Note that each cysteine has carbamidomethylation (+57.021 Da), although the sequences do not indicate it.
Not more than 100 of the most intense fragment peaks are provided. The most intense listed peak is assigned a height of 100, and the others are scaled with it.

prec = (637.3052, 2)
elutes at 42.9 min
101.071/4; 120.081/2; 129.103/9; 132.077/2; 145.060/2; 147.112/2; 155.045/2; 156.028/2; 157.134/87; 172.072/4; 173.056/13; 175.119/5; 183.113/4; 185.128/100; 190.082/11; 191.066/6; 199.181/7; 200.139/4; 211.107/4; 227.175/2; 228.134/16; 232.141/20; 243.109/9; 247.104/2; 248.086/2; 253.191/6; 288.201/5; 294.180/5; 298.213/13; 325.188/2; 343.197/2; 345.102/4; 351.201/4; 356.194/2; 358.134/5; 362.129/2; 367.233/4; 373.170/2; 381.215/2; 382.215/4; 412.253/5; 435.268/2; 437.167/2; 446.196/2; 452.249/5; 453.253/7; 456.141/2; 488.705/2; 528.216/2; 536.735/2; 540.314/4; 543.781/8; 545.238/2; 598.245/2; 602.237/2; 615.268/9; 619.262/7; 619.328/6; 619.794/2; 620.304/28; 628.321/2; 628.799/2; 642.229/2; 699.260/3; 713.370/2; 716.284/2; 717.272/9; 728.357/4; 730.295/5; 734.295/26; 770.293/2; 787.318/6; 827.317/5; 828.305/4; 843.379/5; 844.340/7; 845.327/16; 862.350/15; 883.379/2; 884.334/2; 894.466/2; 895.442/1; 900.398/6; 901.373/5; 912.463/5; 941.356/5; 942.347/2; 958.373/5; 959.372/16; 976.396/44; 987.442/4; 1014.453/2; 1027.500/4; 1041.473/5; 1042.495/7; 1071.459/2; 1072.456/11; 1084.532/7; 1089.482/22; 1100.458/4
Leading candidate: ALLNEDKENGNG (highly likely)
Formula: C51H84N16O22 | Cleavages seen: 5 of 11 | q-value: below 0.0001 | Protein: Uncharacterized protein (GUL26_20175, A0A6B1Y9K0) | Protein's organism: Pseudomonas aeruginosa | Neutral mass: 1272.596 Da
Ions assigned:
157.134 → a2+
172.072 → y2-H2O+
173.056 → y2-NH3+
185.128 → b2+
190.082 → y2+
199.181 → int. LL-CO
200.139 → int. LN-CO
227.175 → int. LL
228.134 → int. LN
247.104 → y3+
298.213 → b3+
373.170 → int. EDK
412.253 → b4+
488.705 → y9++
536.735 → y10-NH3++
545.238 → y10++
628.799 → precursor-NH3++
716.284 → y7-NH3+
844.340 → y8-H2O+
845.327 → y8-NH3+
862.350 → y8+
895.442 → b8-H2O+
958.373 → y9-H2O+
959.372 → y9-NH3+
976.396 → y9+
1027.500 → b9+
1071.459 → y10-H2O+
1072.456 → y10-NH3+
1084.532 → b10+
1089.482 → y10+

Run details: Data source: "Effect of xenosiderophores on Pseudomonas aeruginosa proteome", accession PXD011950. The specimen is from Pseudomonas aeruginosa PAO1. Recorded for this sample: strain: PAO1; material: cell lysate; medium: iron-starvation medium. The digestion used trypsin. The instrument was Q Exactive.